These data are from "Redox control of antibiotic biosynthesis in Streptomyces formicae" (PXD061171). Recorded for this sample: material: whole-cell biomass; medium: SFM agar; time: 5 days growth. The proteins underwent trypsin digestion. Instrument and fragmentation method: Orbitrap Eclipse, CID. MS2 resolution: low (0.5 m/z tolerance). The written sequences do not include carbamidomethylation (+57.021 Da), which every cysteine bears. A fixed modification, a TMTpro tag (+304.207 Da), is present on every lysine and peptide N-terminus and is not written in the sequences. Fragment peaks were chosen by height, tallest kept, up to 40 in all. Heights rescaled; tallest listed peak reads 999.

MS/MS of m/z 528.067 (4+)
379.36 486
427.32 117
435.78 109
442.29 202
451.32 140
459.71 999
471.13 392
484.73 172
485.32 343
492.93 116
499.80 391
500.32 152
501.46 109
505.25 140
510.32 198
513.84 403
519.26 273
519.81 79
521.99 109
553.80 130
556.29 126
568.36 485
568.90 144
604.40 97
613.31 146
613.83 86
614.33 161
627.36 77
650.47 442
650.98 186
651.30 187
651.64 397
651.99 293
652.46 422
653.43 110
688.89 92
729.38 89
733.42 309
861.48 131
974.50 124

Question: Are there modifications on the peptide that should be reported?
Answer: None.

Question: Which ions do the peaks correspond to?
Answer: [(442.29, "y(2)^2+"), (451.32, "y(1)"), (459.71, "y(7)^3+"), (499.80, "y(3)^2+"), (505.25, "b(2)"), (553.80, "b(10)^3+"), (556.29, "b(8)^2+"), (568.36, "y(4)^2+"), (604.40, "b(3)"), (613.83, "b(9)^2+"), (688.89, "y(7)^2+"), (733.42, "b(4)"), (861.48, "b(6)"), (974.50, "b(7)")]

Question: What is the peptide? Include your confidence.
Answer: AEVEAGLHDKK
Conf.: very strong

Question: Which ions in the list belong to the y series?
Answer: y1, y2, y3, y4 and y7.

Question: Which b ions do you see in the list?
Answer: b2, b3, b4, b6, b7, b8, b9 and b10.

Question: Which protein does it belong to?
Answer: site-specific DNA-methyltransferase (adenine-specific) (KY5_6035, A0A291QHY2), residues 1376 to 1386.

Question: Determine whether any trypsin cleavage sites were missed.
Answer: 1 missed, following K10.